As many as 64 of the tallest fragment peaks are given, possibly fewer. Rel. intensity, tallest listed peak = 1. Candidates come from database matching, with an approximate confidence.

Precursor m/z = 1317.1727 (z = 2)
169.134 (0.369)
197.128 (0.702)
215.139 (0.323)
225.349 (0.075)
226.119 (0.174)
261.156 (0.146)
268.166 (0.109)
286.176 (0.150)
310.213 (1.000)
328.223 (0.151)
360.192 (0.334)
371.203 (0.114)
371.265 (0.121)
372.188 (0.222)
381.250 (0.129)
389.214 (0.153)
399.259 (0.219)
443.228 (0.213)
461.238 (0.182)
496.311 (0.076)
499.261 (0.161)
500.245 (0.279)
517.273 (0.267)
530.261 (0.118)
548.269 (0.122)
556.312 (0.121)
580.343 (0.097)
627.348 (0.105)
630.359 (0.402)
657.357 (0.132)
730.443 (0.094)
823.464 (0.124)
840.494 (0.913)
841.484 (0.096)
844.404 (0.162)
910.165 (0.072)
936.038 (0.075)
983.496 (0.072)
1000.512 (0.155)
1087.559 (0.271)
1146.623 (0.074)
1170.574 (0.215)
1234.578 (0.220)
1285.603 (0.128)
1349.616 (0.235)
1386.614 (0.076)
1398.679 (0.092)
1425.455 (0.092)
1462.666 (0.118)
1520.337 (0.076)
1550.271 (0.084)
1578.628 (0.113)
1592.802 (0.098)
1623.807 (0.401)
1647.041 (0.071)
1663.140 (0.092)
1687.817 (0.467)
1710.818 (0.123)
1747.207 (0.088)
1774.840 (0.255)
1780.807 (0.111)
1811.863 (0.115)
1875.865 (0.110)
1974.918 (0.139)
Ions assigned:
261.16: y2
389.21: y3
517.27: y4
630.36: y5
840.49: y7
1000.51: y8
1087.56: y9
1234.58: y10
1349.62: y11
1687.82: y14
844.40: y14^2
1774.84: y15
1875.87: y16
215.14: b2
328.22: b3
399.26: b4
496.31: b5
371.20: y3-H2O
372.19: y3-NH3
499.26: y4-H2O
500.25: y4-NH3
823.46: y7-NH3
983.50: y8-NH3
1623.81: y14-CH4SO
197.13: b2-H2O
310.21: b3-H2O
381.25: b4-H2O
841.48: b8-H2O
371.27: a4
226.12: int. PQ
268.17: int. APV
286.18: int. TLA
360.19: int. PVY
461.24: int. PVYT
548.27: int. PVYTS
580.34: int. PLLQQ
Peptide matches:
1. LTLAPVYTSPQLDM(ox)SC(cam)PLLQQNK | very high, 99%
PTMs: oxidation on M14 and carbamidomethylation on C16 | Elemental formula: C115H189N29O37S2 | Calculated mass: 2632.3241 Da | Bonds covered: 16 of 22 | From protein: Nuclear pore membrane glycoprotein 210 (NUP210, Q8TEM1) | Protein's organism: Homo sapiens | Stretches of unproven order: L1-T2, V6-Y7, P10-L12, P17-L18, N22-K23

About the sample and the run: The sample is from Homo sapiens. Sample details: clinical group: histologically normal; time: adult; material: testis; extract: basic reversed-phase peptide fractionation; method: basic reversed-phase fractionation, LTQ Orbitrap Elite; fraction: 05. Peptides were produced with trypsin as the protease. Fragmentation by HCD.